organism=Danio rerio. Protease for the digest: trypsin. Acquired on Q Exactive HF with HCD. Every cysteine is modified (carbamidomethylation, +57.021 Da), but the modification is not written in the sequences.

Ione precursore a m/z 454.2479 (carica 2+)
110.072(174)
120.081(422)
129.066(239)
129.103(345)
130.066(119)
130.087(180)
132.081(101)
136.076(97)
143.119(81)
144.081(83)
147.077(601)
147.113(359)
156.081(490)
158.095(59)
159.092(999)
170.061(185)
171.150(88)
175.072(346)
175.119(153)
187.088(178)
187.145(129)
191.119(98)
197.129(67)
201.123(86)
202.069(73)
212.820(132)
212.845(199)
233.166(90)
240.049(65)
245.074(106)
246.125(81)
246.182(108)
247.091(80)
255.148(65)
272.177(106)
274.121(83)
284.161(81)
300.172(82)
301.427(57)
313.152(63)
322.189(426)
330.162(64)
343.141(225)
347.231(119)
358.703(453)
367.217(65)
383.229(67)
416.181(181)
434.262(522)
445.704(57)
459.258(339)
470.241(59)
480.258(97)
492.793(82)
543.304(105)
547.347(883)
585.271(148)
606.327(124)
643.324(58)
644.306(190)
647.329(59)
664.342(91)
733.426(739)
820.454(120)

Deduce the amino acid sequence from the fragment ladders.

In neutral form, the 2+ precursor at m/z 454.2479 has a mass of 906.481 Da.

For the y series, read from the C-terminus and start from water plus a proton (19.018):
y1 147.113: +128.095 = K
y2 246.182: +99.069 = V
y3 347.231: +101.049 = T
y4 434.262: +87.031 = S
y5 547.347: +113.085 = L/I
y6 733.426: +186.079 = W
y7 820.454: +87.028 = S
Remaining mass between the last y ion and MH+: 87.03 = S

For the matched peptide, SSWLSTVK, the calculated mass is 906.481 Da. These steps cannot tell L from I.

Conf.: very strong
Fragment annotation: y1 147.113, y2 246.182, y3 347.231, y4 434.262, y5 547.347, y6 733.426, y6(2+) 367.217, y7 820.454, b2 175.072, y1-H2O 129.103, y1-NH3 130.087, y6-NH3(2+) 358.703, b3-H2O 343.141, b6-H2O 644.306, a2 147.077, int. LS 201.123, int. SW-CO 246.125, int. WL-CO 272.177, int. SW 274.121, int. WL 300.172, imm W 159.092